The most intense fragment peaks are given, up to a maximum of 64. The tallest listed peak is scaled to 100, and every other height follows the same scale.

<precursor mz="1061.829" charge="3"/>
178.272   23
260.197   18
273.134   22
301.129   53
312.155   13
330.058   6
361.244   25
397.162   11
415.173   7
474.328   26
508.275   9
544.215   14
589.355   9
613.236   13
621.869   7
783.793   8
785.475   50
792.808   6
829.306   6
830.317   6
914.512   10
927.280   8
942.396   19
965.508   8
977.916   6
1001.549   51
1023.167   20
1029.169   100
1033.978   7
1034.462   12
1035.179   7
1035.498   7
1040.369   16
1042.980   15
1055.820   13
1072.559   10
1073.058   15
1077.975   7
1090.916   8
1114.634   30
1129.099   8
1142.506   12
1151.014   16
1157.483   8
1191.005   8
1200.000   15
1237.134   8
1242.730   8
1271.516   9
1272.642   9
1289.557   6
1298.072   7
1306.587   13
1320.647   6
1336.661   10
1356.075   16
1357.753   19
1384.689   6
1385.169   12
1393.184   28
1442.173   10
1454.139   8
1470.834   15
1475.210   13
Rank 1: HYNES(+79.97)SELSQNNTEIDKLSEPVDITIK
Certainty: leaning, 75%
Other contenders: HYNESS(+79.97)ELSQNNTEIDKLSEPVDITIK - doubtful, 20%
The fragments leave the site open.
Measured neutral mass: 3182.465 Da
Peak identities, assuming the first: 260.197 -> y2, 361.244 -> y3, 474.328 -> y4, 589.355 -> y5, 785.475 -> y7, 914.512 -> y8, 1001.549 -> y9, 1114.634 -> y10, 1242.730 -> y11, 621.869 -> y11++, 1357.753 -> y12, 1470.834 -> y13, 1072.559 -> y19++, 1129.099 -> y20++, 1237.134 -> y22++, 1320.647 -> y23++, 1385.169 -> y24++, 1442.173 -> y25++, 301.129 -> b2, 415.173 -> b3, 544.215 -> b4, 927.280 -> b7, 1040.369 -> b8, 792.808 -> b13++, 1200.000 -> b20++, 1298.072 -> b22++, 1393.184 -> y25-H3PO4++, 397.162 -> b3-H2O, 613.236 -> b5-H3PO4, 829.306 -> b7-H3PO4, 942.396 -> b8-H3PO4, 1157.483 -> b10-H3PO4, 1271.516 -> b11-H3PO4, 783.793 -> b13-H2O++, 1042.980 -> b18-H3PO4++, 1151.014 -> b20-H3PO4++, 1191.005 -> b20-H2O++, 1289.557 -> b22-NH3++, 1306.587 -> b23-H3PO4++, 1454.139 -> b25-NH3++, 273.134 -> a2, 1029.169 -> precursor-H3PO4+++, 1055.820 -> precursor-H2O+++, 312.155 -> internal PVD, 1073.058 -> y19++ M+1

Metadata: The study covers Saccharomyces cerevisiae and Homo sapiens. Conditions of this sample: extract: phosphopeptides (Fe(III)-IMAC enrichment). The experiment used Orbitrap Fusion Lumos as its mass spectrometer.